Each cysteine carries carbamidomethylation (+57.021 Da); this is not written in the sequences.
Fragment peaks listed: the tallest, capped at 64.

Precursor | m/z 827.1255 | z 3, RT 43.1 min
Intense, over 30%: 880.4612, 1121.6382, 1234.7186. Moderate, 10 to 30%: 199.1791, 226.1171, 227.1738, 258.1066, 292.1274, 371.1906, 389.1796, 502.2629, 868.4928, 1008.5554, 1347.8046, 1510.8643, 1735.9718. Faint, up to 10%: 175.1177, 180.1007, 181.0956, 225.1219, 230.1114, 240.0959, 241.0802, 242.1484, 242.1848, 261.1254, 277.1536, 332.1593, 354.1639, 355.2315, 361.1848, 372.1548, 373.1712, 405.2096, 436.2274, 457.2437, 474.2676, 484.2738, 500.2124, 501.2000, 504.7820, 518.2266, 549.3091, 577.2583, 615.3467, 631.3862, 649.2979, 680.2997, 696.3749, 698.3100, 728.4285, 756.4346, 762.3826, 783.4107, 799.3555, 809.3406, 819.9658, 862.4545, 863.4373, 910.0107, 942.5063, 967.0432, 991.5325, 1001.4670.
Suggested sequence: LLQEIM(+15.99)PQYIILKPSFIGGFR
Probability correct: 99%
PTMs: oxidation on M6
Formula: C118H187N27O29S
Calculated mass: 2478.3709 Da
Protein's organism: Flavobacterium johnsoniae
Precursor neutral mass: 2478.355 Da
Interpreted peaks: 175.1177 is y1+, 436.2274 is y4+, 549.3091 is y5+, 696.3749 is y6+, 783.4107 is y7+, 880.4612 is y8+, 1008.5554 is y9+, 504.7820 is y9++, 1121.6382 is y10+, 1234.7186 is y11+, 1347.8046 is y12+, 1510.8643 is y13+, 819.9658 is y14++, 1735.9718 is y15+, 868.4928 is y15++, 227.1738 is b2+, 355.2315 is b3+, 484.2738 is b4+, 862.4545 is y8-H2O+, 863.4373 is y8-NH3+, 991.5325 is y9-NH3+, 199.1791 is a2+, 226.1171 is PQ internal, 230.1114 is QE-CO internal, 240.0959 is QE-H2O internal, 242.1484 is LQ internal, 242.1848 is LK internal, 258.1066 is QE internal, 261.1254 is IM(+15.99) internal, 277.1536 is YI internal, 292.1274 is QY internal, 332.1593 is PSF internal, 371.1906 is LQE internal, 389.1796 is PQY internal, 405.2096 is QYI internal, 502.2629 is PQYI internal, 518.2266 is QEIM(+15.99) internal, 615.3467 is PQYII internal, 728.4285 is PQYIIL internal

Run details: Sample from Flavobacterium johnsoniae UW101. Recorded for this sample: strain: UW101; material: soluble fraction; extract: SDS-PAGE gel bands, trypsin digest. Proteins were subjected to digestion with trypsin. Recorded on Orbitrap Fusion Lumos.